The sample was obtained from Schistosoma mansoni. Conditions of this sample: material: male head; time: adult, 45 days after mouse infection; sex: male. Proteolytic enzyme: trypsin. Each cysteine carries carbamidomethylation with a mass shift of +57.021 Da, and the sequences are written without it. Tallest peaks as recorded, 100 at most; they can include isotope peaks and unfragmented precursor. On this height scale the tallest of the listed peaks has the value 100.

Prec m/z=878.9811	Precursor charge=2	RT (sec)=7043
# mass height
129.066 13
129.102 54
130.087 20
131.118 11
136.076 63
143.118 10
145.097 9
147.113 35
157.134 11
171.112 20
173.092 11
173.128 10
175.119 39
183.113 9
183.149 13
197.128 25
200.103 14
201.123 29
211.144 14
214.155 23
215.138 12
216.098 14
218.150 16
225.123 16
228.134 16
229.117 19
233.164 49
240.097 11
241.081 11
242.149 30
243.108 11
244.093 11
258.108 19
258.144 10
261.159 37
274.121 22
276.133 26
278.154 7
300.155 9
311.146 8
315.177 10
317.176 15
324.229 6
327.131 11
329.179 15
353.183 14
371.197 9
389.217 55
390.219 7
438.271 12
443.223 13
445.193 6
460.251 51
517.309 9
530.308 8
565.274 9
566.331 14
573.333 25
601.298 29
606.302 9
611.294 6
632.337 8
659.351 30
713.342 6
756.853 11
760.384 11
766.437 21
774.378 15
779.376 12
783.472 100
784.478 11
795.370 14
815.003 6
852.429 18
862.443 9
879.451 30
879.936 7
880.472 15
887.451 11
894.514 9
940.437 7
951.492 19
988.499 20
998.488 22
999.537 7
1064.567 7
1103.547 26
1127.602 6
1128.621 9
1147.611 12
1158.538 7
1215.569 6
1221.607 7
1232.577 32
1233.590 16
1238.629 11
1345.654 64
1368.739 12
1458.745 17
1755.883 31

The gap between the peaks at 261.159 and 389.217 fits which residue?
Measured gap 128.058 versus residue mass 128.059: a match to glutamine (Q).

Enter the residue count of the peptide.
Number of residues: 15.

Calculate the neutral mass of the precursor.
1755.948 Da [(m/z − 1.00728) × 2].

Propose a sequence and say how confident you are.
- LFQLQESQPLLNQAK, probability 0.99

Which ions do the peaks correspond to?
  783.472 y7
  389.217 b3
  129.102 y1-H2O
  460.251 y4
  233.164 a2
  261.159 b2
  147.113 y1
  201.123 y2-NH3
  573.333 y5
  766.437 y7-NH3
  130.087 y1-NH3
  218.150 y2
  329.179 y3-NH3
  566.331 int PLLNQ
  443.223 y4-NH3
  438.271 int PLLN
  1368.739 y12
  784.478 y7 isotope
  1238.629 y11-NH3
  894.514 y8-NH3
  390.219 b3 isotope
  324.229 int PLL
  1127.602 y10
Apparently also in the isolation window: TAQILEDTLDEQINR (2+), giving b2 173.092, y1 175.119, y7 887.451, y8 988.499, y10 1232.577, y11 1345.654, y12 1458.745